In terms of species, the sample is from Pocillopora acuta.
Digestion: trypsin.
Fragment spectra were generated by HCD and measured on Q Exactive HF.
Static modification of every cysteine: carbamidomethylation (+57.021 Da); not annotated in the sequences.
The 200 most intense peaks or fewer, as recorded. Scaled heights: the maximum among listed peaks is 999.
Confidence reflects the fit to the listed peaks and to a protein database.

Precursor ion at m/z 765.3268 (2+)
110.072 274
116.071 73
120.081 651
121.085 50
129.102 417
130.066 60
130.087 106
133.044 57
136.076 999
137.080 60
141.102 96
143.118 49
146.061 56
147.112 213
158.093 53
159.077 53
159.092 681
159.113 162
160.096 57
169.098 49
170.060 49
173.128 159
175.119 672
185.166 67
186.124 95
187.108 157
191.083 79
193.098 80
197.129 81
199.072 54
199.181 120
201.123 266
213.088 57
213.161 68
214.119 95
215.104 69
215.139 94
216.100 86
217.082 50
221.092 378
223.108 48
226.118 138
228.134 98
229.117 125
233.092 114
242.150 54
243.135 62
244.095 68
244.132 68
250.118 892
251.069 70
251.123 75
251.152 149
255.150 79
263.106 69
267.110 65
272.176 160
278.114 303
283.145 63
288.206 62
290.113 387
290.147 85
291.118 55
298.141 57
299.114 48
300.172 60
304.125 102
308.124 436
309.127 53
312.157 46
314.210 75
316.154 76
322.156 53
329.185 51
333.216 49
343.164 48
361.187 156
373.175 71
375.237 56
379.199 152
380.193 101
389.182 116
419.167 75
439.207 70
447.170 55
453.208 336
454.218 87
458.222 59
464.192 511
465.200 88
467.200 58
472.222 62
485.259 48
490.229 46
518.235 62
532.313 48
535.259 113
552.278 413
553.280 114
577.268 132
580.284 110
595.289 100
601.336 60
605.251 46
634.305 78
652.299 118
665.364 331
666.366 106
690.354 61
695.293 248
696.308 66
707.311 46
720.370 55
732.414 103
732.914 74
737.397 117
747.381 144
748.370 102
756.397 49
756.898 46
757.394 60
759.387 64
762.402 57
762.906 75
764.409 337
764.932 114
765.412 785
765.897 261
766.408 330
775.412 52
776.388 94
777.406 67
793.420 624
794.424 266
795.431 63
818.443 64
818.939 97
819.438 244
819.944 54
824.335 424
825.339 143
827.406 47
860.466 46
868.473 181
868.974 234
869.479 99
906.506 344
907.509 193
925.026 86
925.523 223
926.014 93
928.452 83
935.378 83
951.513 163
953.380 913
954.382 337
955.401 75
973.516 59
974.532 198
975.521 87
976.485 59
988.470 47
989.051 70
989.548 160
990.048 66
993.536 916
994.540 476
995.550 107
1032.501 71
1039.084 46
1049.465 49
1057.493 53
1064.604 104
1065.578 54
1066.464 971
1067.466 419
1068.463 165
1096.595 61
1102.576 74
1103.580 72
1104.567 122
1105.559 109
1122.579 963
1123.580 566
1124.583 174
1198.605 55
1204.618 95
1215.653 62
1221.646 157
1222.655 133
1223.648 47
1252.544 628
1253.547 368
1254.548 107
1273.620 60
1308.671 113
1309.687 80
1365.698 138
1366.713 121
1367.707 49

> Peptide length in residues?
Its length is 11 residues.

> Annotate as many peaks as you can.
175.119 [y1]; 288.206 [y2]; 375.237 [y3]; 535.259 [y4]; 695.293 [y5]; 824.335 [y6]; 953.380 [y7]; 1066.464 [y8]; 1252.544 [y9]; 278.114 [b2]; 464.192 [b3]; 577.268 [b4]; 158.093 [y1-17]; 518.235 [y4-17]; 935.378 [y7-18]; 447.170 [b3-17]; 250.118 [a2]; 133.044 [imm C(cam)]; 136.076 [imm Y]; 159.092 [imm W]; 137.080 [imm Y M+1]; 160.096 [imm W M+1]; 251.123 [a2 M+1]; 825.339 [y6 M+1]; 954.382 [y7 M+1]; 1067.466 [y8 M+1]; 1068.463 [y8 M+2]; 1253.547 [y9 M+1]; 1254.548 [y9 M+2]

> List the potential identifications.
NYWLEECCSLR 99%
Likely also present: YGSVESIQIVYDR [z=2] - 221.092 [b2]; 290.147 [y2]; 308.124 [b3]; 453.208 [y3]; 552.278 [y4]; 665.364 [y5]; 793.420 [y6]; 906.506 [y7]; 993.536 [y8]; 1122.579 [y9]; 1221.646 [y10]; 1308.671 [y11]; 1365.698 [y12]